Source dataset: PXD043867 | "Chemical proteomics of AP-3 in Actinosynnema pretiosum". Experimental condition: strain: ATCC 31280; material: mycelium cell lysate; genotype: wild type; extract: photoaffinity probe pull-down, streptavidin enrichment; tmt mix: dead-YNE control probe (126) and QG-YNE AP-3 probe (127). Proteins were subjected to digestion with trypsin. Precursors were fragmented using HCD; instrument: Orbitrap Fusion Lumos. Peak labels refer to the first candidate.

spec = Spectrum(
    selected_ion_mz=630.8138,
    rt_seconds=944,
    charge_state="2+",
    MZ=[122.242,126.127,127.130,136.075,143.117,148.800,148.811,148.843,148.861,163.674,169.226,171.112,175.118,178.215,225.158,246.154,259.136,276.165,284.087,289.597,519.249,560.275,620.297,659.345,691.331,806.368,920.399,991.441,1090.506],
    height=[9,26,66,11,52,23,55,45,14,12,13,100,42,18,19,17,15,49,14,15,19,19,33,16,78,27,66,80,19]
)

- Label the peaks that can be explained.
  143.12 -> a(2); 171.11 -> b(2); 175.12 -> y(1); 259.14 -> y(2)-17; 276.17 -> y(2); 519.25 -> y(4); 620.30 -> y(5); 691.33 -> y(6); 920.40 -> y(8); 991.44 -> y(9); 1090.51 -> y(10)

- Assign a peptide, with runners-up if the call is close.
  VAVANDATNETR
Certainty: 0.99

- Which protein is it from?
  Lipoprotein (KCV87_17355, A0AA45LD21), residues 137 to 148.

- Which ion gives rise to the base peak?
  The peak at m/z 171.112 is the ion b(2), which here means the first 2 residues (VA), charge 1+.

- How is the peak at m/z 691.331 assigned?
  The ion observed at m/z 691.331 is y(6). It represents the last 6 residues (ATNETR), charge 1+.

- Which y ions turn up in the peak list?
  y1, y2, y4, y5, y6, y8, y9 and y10.